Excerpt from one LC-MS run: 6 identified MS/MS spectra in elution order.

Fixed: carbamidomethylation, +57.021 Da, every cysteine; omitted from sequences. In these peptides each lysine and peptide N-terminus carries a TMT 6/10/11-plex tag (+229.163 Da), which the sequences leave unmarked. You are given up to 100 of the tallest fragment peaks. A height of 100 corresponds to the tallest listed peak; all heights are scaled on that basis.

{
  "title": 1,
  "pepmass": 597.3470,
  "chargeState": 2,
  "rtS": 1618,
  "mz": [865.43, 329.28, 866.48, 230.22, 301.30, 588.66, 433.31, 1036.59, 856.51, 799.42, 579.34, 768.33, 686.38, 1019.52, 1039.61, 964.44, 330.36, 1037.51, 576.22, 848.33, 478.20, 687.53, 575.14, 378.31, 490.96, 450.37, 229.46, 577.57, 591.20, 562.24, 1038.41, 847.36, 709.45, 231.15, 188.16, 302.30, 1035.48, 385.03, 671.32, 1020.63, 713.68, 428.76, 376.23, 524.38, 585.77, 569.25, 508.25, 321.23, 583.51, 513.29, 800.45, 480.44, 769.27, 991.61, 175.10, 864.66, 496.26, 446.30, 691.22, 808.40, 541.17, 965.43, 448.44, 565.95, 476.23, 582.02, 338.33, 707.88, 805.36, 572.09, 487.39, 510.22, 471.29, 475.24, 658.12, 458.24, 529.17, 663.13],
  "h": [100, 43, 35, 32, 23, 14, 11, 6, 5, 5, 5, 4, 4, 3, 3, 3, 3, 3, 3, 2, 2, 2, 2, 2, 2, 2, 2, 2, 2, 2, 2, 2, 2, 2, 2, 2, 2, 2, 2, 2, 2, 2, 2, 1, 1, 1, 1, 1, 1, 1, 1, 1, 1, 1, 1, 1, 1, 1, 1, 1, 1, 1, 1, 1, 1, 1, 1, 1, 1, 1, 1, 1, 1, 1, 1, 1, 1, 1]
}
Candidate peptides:
1) VPPYLGYR, 99%
Formula: C55[13C]4H89N12[15N]O13
Organism: Homo sapiens
Residues the ladder does not order: P3-Y4
Explained peaks:
y6: 768.33
y7: 865.43
y7++: 433.31
b1: 329.28
b4: 686.38
b5: 799.42
b6: 856.51
b7: 1019.52
y7-NH3: 848.33
a1: 301.30
precursor-H2O++: 588.66
b4 M+1: 687.53
y6 M+1: 769.27
b5 M+1: 800.45
y7 M+1: 866.48
b7 M+1: 1020.63

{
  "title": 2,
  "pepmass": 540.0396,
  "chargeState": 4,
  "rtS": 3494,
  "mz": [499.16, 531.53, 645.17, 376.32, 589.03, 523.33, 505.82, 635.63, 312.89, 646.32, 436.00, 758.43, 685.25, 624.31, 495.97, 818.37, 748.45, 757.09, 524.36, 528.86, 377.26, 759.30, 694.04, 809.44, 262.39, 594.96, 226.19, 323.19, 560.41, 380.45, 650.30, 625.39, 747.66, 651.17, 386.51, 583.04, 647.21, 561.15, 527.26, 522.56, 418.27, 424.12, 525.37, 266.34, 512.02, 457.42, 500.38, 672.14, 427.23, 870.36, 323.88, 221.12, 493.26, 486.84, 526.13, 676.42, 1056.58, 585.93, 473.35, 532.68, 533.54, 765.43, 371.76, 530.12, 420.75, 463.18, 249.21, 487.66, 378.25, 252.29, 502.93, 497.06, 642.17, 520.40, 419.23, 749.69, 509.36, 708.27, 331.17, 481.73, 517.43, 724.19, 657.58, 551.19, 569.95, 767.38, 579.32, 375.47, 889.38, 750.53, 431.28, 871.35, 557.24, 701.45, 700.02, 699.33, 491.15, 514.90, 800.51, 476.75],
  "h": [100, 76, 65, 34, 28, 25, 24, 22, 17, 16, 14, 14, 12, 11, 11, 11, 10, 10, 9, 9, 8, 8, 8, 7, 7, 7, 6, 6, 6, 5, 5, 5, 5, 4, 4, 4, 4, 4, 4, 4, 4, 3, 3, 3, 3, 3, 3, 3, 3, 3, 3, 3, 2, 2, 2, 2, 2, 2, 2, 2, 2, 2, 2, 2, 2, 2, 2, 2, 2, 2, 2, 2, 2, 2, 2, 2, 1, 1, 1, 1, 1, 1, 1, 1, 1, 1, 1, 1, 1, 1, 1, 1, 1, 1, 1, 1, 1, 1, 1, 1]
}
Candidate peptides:
1) STLNPQWNESFTFK, 99%
Formula: C94[13C]8H151N21[15N]2O28
Organism: Homo sapiens
Residues the ladder does not order: S1-T2, P5-Q6
Explained peaks:
y1: 376.32
y2: 523.33
y3: 624.31
y3++: 312.89
y10++: 757.09
b2: 418.27
b3: 531.53
b4: 645.17
b6++: 436.00
b7: 1056.58
b7++: 528.86
b8++: 585.93
b9++: 650.30
b10++: 694.04
b12++: 818.37
b11-H2O++: 758.43
y1 M+1: 377.26
y2 M+1: 524.36
b3 M+1: 532.68
y3 M+1: 625.39
b4 M+1: 646.32

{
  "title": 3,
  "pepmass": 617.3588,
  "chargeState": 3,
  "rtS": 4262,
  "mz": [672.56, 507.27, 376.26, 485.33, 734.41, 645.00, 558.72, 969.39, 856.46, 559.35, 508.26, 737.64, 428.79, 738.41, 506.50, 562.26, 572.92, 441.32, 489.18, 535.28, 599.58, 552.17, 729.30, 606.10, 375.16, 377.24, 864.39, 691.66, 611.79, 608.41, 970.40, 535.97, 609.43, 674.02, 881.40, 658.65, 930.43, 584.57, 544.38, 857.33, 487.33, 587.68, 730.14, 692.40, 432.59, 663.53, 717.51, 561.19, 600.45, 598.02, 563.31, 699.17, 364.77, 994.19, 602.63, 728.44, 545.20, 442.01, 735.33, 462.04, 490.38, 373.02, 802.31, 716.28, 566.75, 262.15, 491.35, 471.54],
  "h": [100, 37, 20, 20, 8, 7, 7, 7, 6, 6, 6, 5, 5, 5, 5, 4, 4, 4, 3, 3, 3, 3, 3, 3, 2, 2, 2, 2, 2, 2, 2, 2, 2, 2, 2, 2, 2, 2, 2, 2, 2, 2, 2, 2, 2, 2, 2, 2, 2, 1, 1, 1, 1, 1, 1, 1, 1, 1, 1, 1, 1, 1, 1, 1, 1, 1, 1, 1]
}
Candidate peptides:
1) EQQLQIFNLMK, 99%
Formula: C78[13C]8H142N18[15N]2O22S
Organism: Homo sapiens
Residues the ladder does not order: E1-Q5, N8-L9
Explained peaks:
y1: 376.26
y2: 507.27
y4: 734.41
y5++: 441.32
b5: 856.46
b5++: 428.79
b6: 969.39
b6++: 485.33
b9++: 672.56
y1 M+1: 377.24
y2 M+1: 508.26
y4 M+1: 735.33
b5 M+1: 857.33
b6 M+1: 970.40

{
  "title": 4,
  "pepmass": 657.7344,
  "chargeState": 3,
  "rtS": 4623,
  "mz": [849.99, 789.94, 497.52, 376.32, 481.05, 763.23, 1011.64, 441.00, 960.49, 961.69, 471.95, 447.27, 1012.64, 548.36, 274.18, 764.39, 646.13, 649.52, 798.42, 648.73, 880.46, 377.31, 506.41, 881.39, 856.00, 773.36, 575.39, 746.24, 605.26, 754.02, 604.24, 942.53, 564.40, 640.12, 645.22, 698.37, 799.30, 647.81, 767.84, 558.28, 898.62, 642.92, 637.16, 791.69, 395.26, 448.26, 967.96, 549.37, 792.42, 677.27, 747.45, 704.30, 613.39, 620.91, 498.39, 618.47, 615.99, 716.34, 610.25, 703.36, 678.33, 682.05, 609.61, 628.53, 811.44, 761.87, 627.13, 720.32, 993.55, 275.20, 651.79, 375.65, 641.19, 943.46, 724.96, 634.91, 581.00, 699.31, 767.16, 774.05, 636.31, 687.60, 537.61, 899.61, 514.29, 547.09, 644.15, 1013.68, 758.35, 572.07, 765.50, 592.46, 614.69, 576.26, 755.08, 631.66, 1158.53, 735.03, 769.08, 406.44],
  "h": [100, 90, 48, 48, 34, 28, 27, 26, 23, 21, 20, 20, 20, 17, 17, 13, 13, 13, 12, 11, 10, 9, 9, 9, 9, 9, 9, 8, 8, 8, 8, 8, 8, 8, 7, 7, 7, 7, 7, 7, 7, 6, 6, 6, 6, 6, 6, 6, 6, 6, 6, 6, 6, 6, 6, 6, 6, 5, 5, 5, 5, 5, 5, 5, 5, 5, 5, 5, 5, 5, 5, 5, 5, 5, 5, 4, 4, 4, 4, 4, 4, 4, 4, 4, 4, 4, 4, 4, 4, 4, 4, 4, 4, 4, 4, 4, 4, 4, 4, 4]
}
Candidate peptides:
1) NLLGALSLPVSETAK, 99%
Formula: C83[13C]8H157N19[15N]2O26
Organism: Homo sapiens
Residues the ladder does not order: N1-A5, P9-V10, S11-E12
Explained peaks:
y1: 376.32
y2: 447.27
y3: 548.36
y5: 764.39
y7: 960.49
y7++: 481.05
b5: 698.37
b6: 811.44
b7: 898.62
b8: 1011.64
b8++: 506.41
b13++: 763.23
b14++: 798.42
y7-H2O++: 471.95
b7-H2O++: 441.00
b8-H2O++: 497.52
b14-H2O++: 789.94
y1 M+1: 377.31
y2 M+1: 448.26
y3 M+1: 549.37
y5 M+1: 765.50
b7 M+1: 899.61
b8 M+1: 1012.64

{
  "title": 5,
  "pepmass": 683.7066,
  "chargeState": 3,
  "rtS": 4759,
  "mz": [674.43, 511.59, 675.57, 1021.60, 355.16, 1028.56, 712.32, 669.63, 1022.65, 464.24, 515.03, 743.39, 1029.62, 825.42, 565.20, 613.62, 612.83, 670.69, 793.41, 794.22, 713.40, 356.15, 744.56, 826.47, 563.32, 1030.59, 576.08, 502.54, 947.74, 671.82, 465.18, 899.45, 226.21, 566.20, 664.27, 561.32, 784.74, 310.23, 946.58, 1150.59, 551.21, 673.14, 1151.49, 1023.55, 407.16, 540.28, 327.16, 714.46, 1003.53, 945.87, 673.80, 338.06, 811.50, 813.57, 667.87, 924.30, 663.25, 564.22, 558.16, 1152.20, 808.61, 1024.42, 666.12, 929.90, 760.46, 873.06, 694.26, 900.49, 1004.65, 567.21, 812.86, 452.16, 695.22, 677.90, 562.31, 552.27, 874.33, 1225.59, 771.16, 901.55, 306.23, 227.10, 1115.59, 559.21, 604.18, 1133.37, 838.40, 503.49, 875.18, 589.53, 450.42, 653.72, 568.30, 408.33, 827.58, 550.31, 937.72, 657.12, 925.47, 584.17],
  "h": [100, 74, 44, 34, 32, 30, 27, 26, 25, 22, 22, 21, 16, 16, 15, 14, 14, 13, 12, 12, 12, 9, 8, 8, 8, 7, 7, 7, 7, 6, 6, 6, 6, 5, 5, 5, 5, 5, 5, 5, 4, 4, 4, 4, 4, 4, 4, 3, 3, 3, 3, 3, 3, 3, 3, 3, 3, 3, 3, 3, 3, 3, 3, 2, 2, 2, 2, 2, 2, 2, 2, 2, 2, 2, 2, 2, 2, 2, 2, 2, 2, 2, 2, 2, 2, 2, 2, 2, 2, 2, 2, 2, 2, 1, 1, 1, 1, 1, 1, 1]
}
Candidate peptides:
1) MSIIPQEPVLFTGTMR, 99%
Formula: C89[13C]4H154N21[15N]O25S2
Organism: Homo sapiens
Residues the ladder does not order: M1-I3, P5-Q6, T14-R16
Explained peaks:
y3: 407.16
y4: 464.24
y5: 565.20
y6: 712.32
y7: 825.42
y9: 1021.60
y9++: 511.59
y10: 1150.59
b3: 561.32
b4: 674.43
b6: 899.45
b7: 1028.56
b7++: 515.03
b8++: 563.32
b9++: 612.83
b10++: 669.63
b12++: 793.41
y9-H2O: 1003.53
b11++ or a5: 743.39
y3 M+1: 408.33
y4 M+1: 465.18
b3 M+1: 562.31
y5 M+1: 566.20
b4 M+1: 675.57
y6 M+1: 713.40
y7 M+1: 826.47
b6 M+1: 900.49
y9-H2O M+1: 1004.65
y9 M+1: 1022.65
b7 M+1: 1029.62

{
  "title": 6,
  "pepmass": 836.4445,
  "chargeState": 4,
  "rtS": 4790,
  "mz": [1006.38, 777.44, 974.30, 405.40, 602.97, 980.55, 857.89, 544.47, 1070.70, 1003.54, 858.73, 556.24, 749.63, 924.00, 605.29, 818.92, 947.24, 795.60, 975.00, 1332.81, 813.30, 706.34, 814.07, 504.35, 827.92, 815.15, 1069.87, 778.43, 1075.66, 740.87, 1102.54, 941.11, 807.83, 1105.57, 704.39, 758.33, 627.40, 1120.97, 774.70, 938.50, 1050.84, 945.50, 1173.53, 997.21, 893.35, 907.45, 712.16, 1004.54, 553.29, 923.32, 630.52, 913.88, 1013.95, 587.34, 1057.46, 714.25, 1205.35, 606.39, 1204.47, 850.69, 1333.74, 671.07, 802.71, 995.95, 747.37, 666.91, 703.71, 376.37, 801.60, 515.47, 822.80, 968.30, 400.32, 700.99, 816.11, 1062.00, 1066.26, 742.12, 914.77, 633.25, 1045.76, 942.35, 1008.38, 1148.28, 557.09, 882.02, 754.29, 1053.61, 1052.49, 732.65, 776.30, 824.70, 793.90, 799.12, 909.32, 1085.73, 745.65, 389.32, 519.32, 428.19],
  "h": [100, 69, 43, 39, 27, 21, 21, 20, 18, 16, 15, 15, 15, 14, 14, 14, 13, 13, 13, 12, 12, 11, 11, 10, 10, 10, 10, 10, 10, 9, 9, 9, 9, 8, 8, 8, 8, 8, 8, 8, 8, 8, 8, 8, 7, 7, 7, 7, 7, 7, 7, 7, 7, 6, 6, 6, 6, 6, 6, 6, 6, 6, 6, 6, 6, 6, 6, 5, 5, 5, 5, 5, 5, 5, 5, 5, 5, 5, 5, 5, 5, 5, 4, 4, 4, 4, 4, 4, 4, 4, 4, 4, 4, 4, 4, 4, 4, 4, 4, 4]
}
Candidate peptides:
1) ESFLAPSSGVQPTLAMPNIAVGQNVTVTER, 99%
Formula: C143[13C]4H241N38[15N]O47S
Organism: Homo sapiens
Residues the ladder does not order: E1-L4, P6-S8, V10-Q11, P12-A15, P17-I19, G22-N24, T28-R30
Explained peaks:
y3: 405.40
y4: 504.35
y5: 605.29
y6: 704.39
y9: 1003.54
y10: 1102.54
y11: 1173.53
y14++: 749.63
y19++: 1006.38
y22++: 1148.28
b4: 706.34
b5: 777.44
b9: 1105.57
b11: 1332.81
b15++: 857.89
y5 M+1: 606.39
b5 M+1: 778.43
y9 M+1: 1004.54
b11 M+1: 1333.74

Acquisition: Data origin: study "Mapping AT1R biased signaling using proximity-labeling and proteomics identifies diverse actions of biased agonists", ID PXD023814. Material from Homo sapiens was analysed. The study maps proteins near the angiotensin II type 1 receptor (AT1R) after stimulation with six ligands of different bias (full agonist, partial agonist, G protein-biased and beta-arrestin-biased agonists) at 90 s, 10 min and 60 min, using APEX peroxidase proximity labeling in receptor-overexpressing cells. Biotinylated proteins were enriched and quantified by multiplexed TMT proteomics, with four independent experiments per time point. Conditions of this sample: material: cells (streptavidin-enriched proximity-labeled proteins); genotype: doxycycline-inducible AT1R-APEX overexpression; extract: biotin-streptavidin enrichment; method: TMT multiplexed labeling, Orbitrap. The protease used was trypsin. The spectra were recorded with CID fragmentation. Fragment tolerance: 0.5 m/z.